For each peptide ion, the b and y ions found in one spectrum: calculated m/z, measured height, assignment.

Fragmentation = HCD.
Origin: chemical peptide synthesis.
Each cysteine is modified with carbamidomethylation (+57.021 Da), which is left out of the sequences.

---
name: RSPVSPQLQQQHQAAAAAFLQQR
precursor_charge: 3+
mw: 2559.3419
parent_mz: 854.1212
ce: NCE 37
peak_list:
  175.119: 22  # y1
  244.140: 14  # b2
  303.178: 8  # y2
  341.193: 1  # b3
  376.706: 8  # b7++
  431.236: 10  # y3
  433.248: 11  # b8++
  440.262: 27  # b4
  488.272: 1  # y9++
  497.277: 7  # b9++
  527.294: 64  # b5
  544.320: 10  # y4
  561.307: 7  # b10++
  624.346: 2  # b6
  625.336: 6  # b11++
  656.349: 9  # y12++
  691.389: 16  # y5
  693.865: 26  # b12++
  752.405: 55  # b7
  757.895: 34  # b13++
  762.426: 28  # y6
  784.408: 3  # y14++
  793.413: 20  # b14++
  828.932: 15  # b15++
  833.463: 38  # y7
  864.450: 10  # b16++
  865.489: 37  # b8
  899.969: 8  # b17++
  904.500: 46  # y8
  904.979: 1  # y16++
  935.488: 6  # b18++
  975.537: 62  # y9
  993.548: 33  # b9
  1009.022: 3  # b19++
  1017.535: 2  # y18++
  1046.574: 100  # y10
  1121.606: 25  # b10
  1174.633: 55  # y11
  1249.665: 34  # b11
  1311.692: 24  # y12
  1386.724: 5  # b12
  1439.750: 7  # y13
  1567.809: 3  # y14
  1695.867: 1  # y15

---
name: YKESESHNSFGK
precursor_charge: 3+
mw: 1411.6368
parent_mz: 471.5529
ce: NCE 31
peak_list:
  147.113: 23  # y1
  204.134: 21  # y2
  292.166: 22  # b2
  351.203: 10  # y3
  388.688: 26  # y7++
  438.235: 12  # y4
  496.725: 18  # y9++
  531.728: 14  # b9++
  561.247: 100  # y10++
  625.294: 55  # y11++
  633.773: 15  # b11++
  776.369: 14  # y7
  992.443: 11  # y9

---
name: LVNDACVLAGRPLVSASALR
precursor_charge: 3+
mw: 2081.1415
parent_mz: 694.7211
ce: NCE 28
peak_list:
  175.119: 2  # y1
  213.160: 16  # b2
  327.203: 3  # b3
  442.230: 3  # b4
  513.267: 2  # b5
  535.327: 1  # y10++
  563.838: 11  # y11++
  585.308: 1  # b11++
  599.357: 16  # y12++
  604.341: 2  # y6
  655.899: 23  # y13++
  703.410: 1  # y7
  705.433: 15  # y14++
  785.448: 29  # y15++
  820.967: 22  # y16++
  878.480: 22  # y17++
  913.547: 4  # y9
  935.502: 100  # y18++
  985.036: 8  # y19++

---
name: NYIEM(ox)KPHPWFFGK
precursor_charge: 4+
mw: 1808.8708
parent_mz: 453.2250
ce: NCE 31
peak_list:
  147.113: 34  # y1
  204.134: 38  # y2
  278.114: 3  # b2
  351.203: 36  # y3
  391.198: 100  # b3
  391.205: 100  # y6++
  430.887: 9  # y10+++
  473.901: 13  # y11+++
  498.271: 29  # y4
  508.261: 14  # y8++
  511.595: 35  # y12+++
  565.950: 5  # y13+++
  572.309: 12  # y9++
  645.826: 15  # y10++
  684.350: 26  # y5
  710.348: 20  # y11++
  781.403: 29  # y6
  1015.515: 14  # y8

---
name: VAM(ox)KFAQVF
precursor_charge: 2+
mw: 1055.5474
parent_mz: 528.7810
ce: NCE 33
peak_list:
  166.086: 100  # y1
  171.113: 32  # b2
  265.155: 34  # y2
  318.148: 10  # b3
  332.678: 3  # b6++
  393.213: 1  # y3
  396.707: 16  # b7++
  446.241: 18  # b8++
  446.243: 18  # b4
  464.250: 1  # y4
  593.312: 14  # b5
  611.319: 2  # y5
  664.349: 21  # b6
  739.414: 9  # y6
  792.407: 68  # b7
  886.449: 10  # y7
  891.476: 11  # b8
  957.486: 7  # y8